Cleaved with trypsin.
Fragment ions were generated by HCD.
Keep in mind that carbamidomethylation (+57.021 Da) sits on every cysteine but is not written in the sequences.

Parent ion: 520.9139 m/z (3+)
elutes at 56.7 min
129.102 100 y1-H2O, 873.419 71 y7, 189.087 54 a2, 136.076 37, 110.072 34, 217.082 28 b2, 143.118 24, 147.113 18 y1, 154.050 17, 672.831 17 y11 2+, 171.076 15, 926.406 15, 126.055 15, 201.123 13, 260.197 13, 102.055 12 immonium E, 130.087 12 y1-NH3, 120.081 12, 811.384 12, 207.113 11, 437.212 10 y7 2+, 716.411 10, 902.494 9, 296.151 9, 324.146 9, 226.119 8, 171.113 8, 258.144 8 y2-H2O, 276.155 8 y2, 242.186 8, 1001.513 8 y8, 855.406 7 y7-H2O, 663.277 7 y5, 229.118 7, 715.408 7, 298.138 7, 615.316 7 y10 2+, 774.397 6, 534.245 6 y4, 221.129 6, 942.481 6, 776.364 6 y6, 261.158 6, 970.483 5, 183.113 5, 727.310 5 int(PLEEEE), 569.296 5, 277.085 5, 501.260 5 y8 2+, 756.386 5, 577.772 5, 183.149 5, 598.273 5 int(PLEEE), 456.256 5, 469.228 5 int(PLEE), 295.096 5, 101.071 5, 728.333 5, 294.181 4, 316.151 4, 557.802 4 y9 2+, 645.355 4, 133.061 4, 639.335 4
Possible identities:
1. SEDDLKPLEEEEK (99%)
Modified residues: none
Molecular formula: C65H105N15O29
Theoretical neutral mass: 1559.7203 Da
Precursor mass error: -0.3 ppm
Bonds covered: 10 of 12
Neutral mass: 1559.720 Da
Order not fixed by the main ion series: S1-E2